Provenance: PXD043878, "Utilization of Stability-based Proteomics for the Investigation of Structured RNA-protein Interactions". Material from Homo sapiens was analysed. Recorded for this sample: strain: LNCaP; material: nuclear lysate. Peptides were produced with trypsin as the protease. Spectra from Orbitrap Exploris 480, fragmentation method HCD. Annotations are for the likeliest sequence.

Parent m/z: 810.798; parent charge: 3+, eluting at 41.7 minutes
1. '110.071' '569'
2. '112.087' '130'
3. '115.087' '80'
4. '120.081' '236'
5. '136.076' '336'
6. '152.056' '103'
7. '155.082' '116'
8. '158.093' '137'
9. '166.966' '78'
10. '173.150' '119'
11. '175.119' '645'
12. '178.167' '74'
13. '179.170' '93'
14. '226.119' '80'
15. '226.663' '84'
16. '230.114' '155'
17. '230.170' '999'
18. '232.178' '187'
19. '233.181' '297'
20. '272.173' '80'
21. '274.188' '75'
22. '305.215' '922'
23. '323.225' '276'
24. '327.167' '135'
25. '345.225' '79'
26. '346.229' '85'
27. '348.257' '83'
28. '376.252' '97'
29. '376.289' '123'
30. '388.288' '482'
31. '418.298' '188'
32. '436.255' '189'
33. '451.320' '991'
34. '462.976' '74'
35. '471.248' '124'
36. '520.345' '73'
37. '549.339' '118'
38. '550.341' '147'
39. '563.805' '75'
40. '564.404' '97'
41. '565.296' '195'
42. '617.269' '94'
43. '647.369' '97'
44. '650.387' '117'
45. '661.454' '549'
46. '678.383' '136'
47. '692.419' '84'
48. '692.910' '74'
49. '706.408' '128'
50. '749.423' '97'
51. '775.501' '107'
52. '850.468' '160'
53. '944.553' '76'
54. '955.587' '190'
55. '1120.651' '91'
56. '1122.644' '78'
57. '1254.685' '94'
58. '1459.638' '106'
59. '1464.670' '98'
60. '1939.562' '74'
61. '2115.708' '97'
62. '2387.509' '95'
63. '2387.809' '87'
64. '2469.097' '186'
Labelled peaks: 451.320 is y1 | 305.215 is cleaved tag | 661.454 is y3 | 565.296 is b2 | 955.587 is y6-64 | 436.255 is b1 | 850.468 is b5 | 678.383 is b3 | 706.408 is b7^2+ | 650.387 is a3 | 775.501 is y4 | 749.423 is b4 | 564.404 is y2
Assignment: [TMTpro]-MEIATK[TMTpro]EPM[Oxidation]NPIK[TMTpro]
Certainty: very high
Formula: C89[13C]21H187N19[15N]6O30S2 | Theoretical neutral mass: 2429.3844 Da | Explained intensity: 32% | Bond coverage: 10 of 12 | Residues the ladder does not order: K6-E7, P8-M9